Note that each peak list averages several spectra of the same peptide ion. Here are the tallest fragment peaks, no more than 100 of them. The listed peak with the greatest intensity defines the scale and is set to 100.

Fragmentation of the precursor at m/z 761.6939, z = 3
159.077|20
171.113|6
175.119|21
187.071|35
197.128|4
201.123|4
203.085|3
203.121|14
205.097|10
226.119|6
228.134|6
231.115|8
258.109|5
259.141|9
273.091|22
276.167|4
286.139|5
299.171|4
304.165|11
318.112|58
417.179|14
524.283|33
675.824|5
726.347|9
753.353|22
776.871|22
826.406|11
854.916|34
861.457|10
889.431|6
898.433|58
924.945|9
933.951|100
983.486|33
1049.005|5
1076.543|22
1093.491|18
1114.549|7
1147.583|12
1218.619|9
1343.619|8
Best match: DAMVASGVTTTRPQDNDTFTR
Confidence in the match: very high
Other contenders: none
Modified residues: none | Formula: C93H151N29O36S | Share of listed intensity explained: 81% | Protein's organism: Escherichia coli | Order taken from the database: D1-A2, T11-R12, P13-D15, N16-D17, T18-F19
Identified fragments:
* 175.119 = y1
* 276.167 = y2
* 524.283 = y4
* 753.353 = y6
* 1093.491 = y9
* 675.824 = y11^2
* 726.347 = y12^2
* 776.871 = y13^2
* 826.406 = y14^2
* 854.916 = y15^2
* 898.433 = y16^2
* 933.951 = y17^2
* 983.486 = y18^2
* 1049.005 = y19^2
* 187.071 = b2
* 318.112 = b3
* 417.179 = b4
* 259.141 = y2-NH3
* 889.431 = y16-H2O^2
* 924.945 = y17-H2O^2
* 159.077 = a2
* 171.113 = int. VA
* 201.123 = int. VT
* 203.085 = int. AM
* 203.121 = int. MV-CO
* 226.119 = int. PQ
* 231.115 = int. MV

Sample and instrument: This sample is of Escherichia coli origin. Fragmentation = HCD.